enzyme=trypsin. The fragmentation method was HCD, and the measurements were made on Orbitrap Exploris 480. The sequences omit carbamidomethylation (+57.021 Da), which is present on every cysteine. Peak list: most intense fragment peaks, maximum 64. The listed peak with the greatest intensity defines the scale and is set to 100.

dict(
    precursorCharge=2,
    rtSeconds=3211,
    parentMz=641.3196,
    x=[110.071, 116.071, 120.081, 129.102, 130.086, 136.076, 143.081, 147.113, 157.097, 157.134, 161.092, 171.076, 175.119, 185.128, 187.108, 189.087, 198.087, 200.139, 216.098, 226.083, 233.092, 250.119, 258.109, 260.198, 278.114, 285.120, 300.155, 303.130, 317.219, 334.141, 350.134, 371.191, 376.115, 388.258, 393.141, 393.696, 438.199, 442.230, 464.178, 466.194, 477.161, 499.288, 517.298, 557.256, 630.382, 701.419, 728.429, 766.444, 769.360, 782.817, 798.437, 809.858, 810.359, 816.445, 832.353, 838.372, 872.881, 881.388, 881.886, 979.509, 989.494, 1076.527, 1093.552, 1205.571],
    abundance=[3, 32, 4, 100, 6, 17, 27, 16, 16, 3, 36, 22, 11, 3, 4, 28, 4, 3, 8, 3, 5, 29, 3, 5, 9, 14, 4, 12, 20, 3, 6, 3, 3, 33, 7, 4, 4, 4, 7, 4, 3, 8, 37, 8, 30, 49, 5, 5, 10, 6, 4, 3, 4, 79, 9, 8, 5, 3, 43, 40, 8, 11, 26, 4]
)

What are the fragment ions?
147.11: y(1) +K
260.20: y(2) +L
317.22: y(3) +G
388.26: y(4) +A
517.30: y(5) +E
630.38: y(6) +I
701.42: y(7) +A
816.45: y(8) +D
979.51: y(9) +Y
1093.55: y(10) +N
189.09: b(2) +ST
303.13: b(3) +N
466.19: b(4) +Y
129.10: y(1)-H2O
130.09: y(1)-NH3
499.29: y(5)-H2O
798.44: y(8)-H2O
1076.53: y(10)-NH3
171.08: b(2)-H2O
285.12: b(3)-H2O
161.09: a(2)
438.20: a(4)
157.13: int AI-CO
185.13: int AI
198.09: int TN-H2O
216.10: int TN
250.12: int NY-CO
258.11: int EAG
278.11: int NY
300.16: int DAI
350.13: int YDA
371.19: int IEAG
393.14: int NYD
464.18: int NYDA
136.08: Y immonium

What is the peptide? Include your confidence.
* STNYDAIEAGLK (99%)

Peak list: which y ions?
y1, y2, y3, y4, y5, y6, y7, y8, y9 and y10.